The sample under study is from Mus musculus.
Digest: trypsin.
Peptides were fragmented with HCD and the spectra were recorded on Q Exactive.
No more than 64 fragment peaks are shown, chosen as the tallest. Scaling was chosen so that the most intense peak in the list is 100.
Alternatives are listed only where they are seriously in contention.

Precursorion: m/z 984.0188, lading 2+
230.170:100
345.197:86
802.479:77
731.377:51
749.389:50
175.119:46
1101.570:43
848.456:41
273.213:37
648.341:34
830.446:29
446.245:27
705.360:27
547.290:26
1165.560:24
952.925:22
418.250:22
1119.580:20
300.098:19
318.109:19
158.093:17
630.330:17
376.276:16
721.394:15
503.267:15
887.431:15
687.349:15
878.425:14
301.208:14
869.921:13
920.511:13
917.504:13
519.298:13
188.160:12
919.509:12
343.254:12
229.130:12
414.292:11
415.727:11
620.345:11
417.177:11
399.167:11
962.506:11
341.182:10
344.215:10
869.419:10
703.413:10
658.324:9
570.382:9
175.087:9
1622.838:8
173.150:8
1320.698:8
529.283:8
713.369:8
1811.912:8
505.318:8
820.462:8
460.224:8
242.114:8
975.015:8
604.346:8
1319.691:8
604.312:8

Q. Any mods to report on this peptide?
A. Yes, it is modified: a TMT 6/10/11-plex tag on the N-terminus and oxidation on W7.

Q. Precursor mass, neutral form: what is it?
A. Multiplying (m/z − 1.00728) by 2 gives a neutral mass of 1966.023 Da.

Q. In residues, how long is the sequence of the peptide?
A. It contains 16 residues.

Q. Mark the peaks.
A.
mz,ion
175.119,y1
604.346,y6
703.413,y7
802.479,y8
917.504,y9
1119.580,y10
1319.691,y12
345.197,b1
446.245,b2
547.290,b3
648.341,b4
749.389,b5
848.456,b6
1165.560,b8
158.093,y1-NH3
229.130,y2-NH3
1101.570,y10-H2O
529.283,b3-H2O
630.330,b4-H2O
731.377,b5-H2O
830.446,b6-H2O
418.250,a2
519.298,a3
620.345,a4
721.394,a5
820.462,a6
975.015,precursor-H2O++
318.109,internal W(+15.99)D
417.177,internal VW(+15.99)D
230.170,intact tag
1320.698,y12 isotope

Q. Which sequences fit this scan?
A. (+229.16)-DTTTTVW(+15.99)DVVSATVAR (fairly confident)

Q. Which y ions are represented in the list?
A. y1, y6, y7, y8, y9, y10 and y12.

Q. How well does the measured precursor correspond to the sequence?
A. From the calculated m/z, 984.0178, an error of +1.0 ppm follows.